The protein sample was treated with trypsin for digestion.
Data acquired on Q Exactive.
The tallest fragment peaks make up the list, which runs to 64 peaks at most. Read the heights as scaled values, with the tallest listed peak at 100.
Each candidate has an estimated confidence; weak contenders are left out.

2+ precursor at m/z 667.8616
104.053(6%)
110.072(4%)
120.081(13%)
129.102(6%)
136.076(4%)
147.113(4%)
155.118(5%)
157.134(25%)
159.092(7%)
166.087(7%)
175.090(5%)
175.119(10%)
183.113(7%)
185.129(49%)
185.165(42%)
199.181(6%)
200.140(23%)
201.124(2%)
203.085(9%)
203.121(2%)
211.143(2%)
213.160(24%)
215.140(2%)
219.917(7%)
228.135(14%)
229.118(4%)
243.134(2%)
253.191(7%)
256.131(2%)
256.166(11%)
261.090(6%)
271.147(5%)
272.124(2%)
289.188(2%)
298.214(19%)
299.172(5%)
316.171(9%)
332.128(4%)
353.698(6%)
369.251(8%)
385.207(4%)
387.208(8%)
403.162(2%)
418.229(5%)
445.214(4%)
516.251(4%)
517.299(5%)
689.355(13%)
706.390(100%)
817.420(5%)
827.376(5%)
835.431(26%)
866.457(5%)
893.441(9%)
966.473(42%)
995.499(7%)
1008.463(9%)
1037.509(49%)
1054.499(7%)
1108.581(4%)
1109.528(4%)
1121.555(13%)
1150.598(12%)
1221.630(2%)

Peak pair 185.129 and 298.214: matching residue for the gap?
Measured gap 113.085 versus residue mass 113.084: a match to leucine or isoleucine (L/I).

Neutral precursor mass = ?
The expression (m/z − 1.00728) × 2 evaluates to 1333.709 Da.

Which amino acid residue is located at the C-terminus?
R, that is, arginine.

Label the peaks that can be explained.
706.390 y6, 1037.509 y9, 185.129 b2, 966.473 y8, 835.431 y7, 157.134 a2, 298.214 b3, 1150.598 y10, 256.166 internal AIA, 175.119 y1, 316.171 internal IAM, 203.085 internal AM, 369.251 b4, 387.208 internal AIAM, 353.698 y6^2, 104.053 immonium M, 261.090 internal ME, 817.420 y7-18, 175.090 internal AM-28, 332.128 internal AME, 136.076 immonium Y, 445.214 internal IAME, 1221.630 y11, 256.131 internal PGT

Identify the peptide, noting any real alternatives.
LAIAMEPGTYIR
Confidence: 99%

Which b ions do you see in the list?
b2, b3 and b4.

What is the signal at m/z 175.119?
The peak at m/z 175.119 belongs to y1, i.e. the last residue (R), charge 1+.

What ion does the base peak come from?
The peak at m/z 706.390 is the ion y6, which here means the last 6 residues (PGTYIR), charge 1+.

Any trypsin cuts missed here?
No, none.